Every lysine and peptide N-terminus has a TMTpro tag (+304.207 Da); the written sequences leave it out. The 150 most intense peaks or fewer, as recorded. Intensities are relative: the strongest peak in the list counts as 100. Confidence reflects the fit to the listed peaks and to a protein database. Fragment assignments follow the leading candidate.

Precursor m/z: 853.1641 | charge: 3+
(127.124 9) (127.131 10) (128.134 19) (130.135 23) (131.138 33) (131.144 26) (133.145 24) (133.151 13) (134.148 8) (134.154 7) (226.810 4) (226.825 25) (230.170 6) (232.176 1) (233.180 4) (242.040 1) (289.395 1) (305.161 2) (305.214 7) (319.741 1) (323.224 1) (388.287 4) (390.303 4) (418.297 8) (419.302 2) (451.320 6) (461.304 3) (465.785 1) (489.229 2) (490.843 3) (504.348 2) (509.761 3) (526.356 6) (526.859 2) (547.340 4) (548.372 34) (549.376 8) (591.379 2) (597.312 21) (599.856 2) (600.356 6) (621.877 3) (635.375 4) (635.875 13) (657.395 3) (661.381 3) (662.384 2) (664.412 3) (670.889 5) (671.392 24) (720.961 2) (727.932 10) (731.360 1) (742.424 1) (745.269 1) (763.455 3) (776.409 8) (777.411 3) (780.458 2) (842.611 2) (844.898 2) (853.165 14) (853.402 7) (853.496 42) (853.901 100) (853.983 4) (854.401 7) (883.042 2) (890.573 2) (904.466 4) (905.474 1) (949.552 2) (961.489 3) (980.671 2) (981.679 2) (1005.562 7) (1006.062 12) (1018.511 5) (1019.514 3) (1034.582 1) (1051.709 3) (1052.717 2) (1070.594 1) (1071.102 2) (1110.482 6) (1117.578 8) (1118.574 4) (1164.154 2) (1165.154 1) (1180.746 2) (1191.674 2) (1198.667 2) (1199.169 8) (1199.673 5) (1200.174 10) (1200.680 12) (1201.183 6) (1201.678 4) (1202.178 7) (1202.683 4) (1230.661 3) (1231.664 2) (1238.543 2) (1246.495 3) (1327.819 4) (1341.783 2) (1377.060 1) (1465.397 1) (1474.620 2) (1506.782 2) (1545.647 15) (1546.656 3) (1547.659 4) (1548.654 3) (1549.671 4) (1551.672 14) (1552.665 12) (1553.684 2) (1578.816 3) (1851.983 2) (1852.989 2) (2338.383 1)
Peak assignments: 451.320 (y1), 548.372 (y2), 980.671 (y3), 490.843 (y3^2+), 1051.709 (y4), 526.356 (y4^2+), 1180.746 (y5), 1327.819 (y6), 664.412 (y6^2+), 720.961 (y7^2+), 1070.594 (y14^2+), 418.297 (b1), 547.340 (b2), 661.381 (b3), 776.409 (b4), 904.466 (b5), 961.489 (b6), 1018.511 (b7), 1117.578 (b8), 1230.661 (b9), 1506.782 (b11), 1005.562 (b13^2+), 390.303 (a1), 853.165 (prec^3+), 780.458 (internal FEAK), 305.214 (whole tag), 127.124 (reporter), 127.131 (reporter), 128.134 (reporter), 130.135 (reporter), 131.138 (reporter), 131.144 (reporter), 133.145 (reporter), 133.151 (reporter), 134.148 (reporter), 134.154 (reporter), 419.302 (b1 isotope), 526.859 (y4^2+ isotope), 549.376 (y2 isotope), 662.384 (b3 isotope), 777.411 (b4 isotope), 905.474 (b5 isotope), 981.679 (y3 isotope), 1006.062 (b13^2+ isotope), 1019.514 (b7 isotope), 1052.717 (y4 isotope), 1071.102 (y14^2+ isotope), 1118.574 (b8 isotope), 1231.664 (b9 isotope)
Putative peptide: IENDQGGVIFEAKPK
Estimated probability: 99%
Alternative assignments: nothing close
Mods: only the fixed ones | Calculated mass: 2556.4733 Da | Intensity explained: 43% | Backbone bonds with an ion: 14 of 14 | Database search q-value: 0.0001 | Observed mass: 2556.470 Da | Order not fixed by the main ion series: none

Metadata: Digestion protease: trypsin. MS/MS acquired on Orbitrap Fusion Lumos.